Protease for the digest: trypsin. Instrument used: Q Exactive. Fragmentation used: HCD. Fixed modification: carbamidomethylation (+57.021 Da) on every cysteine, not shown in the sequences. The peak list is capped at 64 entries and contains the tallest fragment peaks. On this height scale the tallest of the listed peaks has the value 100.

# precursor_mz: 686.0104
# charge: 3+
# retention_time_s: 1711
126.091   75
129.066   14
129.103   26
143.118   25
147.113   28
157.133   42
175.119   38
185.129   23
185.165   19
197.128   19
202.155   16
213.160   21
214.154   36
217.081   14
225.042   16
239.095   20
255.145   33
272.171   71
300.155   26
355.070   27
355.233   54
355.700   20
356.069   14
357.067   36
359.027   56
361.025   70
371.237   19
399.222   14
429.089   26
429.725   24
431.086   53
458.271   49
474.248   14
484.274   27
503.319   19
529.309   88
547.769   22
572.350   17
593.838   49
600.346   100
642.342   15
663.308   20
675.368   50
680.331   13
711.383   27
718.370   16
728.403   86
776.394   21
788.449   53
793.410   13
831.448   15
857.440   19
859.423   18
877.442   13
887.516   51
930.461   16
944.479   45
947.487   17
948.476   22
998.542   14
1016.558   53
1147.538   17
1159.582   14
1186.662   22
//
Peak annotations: 175.119 is y1; 272.171 is y2; 371.237 is y3; 458.271 is y4; 529.309 is y5; 600.346 is y6; 728.403 is y7; 857.440 is y8; 944.479 is y9; 680.331 is b6; 793.410 is b7; 255.145 is y2-NH3; 711.383 is y7-NH3; 355.700 is y7-H2O++; 663.308 is b6-NH3; 776.394 is b7-NH3; 877.442 is b8-NH3; 947.487 is b9-H2O; 948.476 is b9-NH3; 474.248 is b9-H2O++; 547.769 is b10-H2O++; 214.154 is a2
Sequences that fit:
1. QITAHELTAM(+15.99)SEQAASVPR: high, 99%
Modifications: oxidation on M10 | Explained intensity: 39% | Bonds covered: 11 of 18 | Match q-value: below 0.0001 | Neutral mass: 2055.009 Da